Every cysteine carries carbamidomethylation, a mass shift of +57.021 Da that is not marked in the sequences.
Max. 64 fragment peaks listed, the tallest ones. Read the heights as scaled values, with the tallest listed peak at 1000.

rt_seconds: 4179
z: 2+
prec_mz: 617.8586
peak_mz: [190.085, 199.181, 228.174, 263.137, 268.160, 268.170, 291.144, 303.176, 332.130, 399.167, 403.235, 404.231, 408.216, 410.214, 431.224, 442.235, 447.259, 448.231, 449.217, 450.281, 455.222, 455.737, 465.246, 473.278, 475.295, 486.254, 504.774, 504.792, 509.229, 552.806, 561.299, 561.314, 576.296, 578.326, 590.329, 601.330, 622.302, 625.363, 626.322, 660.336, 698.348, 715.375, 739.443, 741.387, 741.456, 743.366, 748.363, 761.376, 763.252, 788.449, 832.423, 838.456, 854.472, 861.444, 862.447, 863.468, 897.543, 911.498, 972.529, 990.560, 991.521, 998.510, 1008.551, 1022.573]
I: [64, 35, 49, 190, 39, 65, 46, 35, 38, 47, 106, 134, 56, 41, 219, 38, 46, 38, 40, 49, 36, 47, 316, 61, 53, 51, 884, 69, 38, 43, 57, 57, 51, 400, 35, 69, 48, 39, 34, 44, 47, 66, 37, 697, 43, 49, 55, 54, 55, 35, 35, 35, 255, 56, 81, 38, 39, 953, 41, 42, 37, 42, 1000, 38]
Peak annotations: 408.216 -> y3 | 465.246 -> y4 | 578.326 -> y5 | 741.387 -> y6 | 854.472 -> y7 | 911.498 -> y8 | 1008.551 -> y9 | 504.774 -> y9²⁺ | 561.314 -> y10²⁺ | 561.299 -> y5-NH3 | 991.521 -> y9-NH3 | 552.806 -> y10-NH3²⁺ | 199.181 -> a2 | 431.224 -> internal PGLY | 447.259 -> internal GLYI | 601.330 -> internal PGLYIG
Hits:
1. ILPGLYIGNFK - 0.99
PTMs: none
Calculated mass: 1233.7121 Da
Explained intensity: 67%
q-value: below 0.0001
Protein: Dual specificity protein phosphatase 22 (DUSP22, Q9NRW4)

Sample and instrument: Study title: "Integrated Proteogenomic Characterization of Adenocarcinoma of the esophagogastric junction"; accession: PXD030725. This one is from Homo sapiens. Sample details: material: esophagogastric junction tissue. Proteins were cut into peptides with trypsin. Instrument: autoflex.